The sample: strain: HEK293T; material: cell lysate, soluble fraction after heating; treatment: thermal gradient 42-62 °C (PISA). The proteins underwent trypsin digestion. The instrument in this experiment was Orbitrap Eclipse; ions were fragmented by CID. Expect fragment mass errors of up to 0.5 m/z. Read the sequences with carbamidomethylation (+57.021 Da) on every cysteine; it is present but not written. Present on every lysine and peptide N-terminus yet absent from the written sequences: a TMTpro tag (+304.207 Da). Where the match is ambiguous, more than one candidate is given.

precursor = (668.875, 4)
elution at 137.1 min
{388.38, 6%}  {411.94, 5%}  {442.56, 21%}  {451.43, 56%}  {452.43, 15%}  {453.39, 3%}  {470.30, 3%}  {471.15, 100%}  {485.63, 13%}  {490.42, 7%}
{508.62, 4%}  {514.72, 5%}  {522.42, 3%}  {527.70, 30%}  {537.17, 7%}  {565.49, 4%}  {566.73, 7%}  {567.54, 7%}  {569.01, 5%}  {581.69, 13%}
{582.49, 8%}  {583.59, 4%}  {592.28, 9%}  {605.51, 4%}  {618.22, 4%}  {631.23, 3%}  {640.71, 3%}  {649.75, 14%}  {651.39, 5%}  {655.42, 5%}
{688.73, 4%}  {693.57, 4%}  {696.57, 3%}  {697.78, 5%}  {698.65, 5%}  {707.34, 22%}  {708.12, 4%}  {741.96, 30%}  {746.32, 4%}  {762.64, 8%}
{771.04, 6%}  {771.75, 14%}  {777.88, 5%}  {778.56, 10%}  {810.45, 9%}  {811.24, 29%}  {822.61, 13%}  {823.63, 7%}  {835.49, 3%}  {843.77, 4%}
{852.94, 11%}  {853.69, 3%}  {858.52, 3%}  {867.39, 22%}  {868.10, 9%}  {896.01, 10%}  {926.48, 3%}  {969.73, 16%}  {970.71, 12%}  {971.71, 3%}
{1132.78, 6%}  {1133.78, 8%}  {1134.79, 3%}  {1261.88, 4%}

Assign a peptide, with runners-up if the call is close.
  FLQEFYQDDELGKK [0.99]

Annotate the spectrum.
451.43 y1
442.56 y2++
471.15 y3++
527.70 y4++
592.28 y5++
649.75 y6++
707.34 y7++
771.04 y8++
852.94 y9++
565.49 b2
693.57 b3
822.61 b4
969.73 b5
485.63 b5++
1132.78 b6
810.45 b10++
867.39 b11++
823.63 b4 isotope
970.71 b5 isotope

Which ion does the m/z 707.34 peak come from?
The peak at m/z 707.34 is assigned to y7++, which represents the last 7 residues (DDELGKK), charge 2+.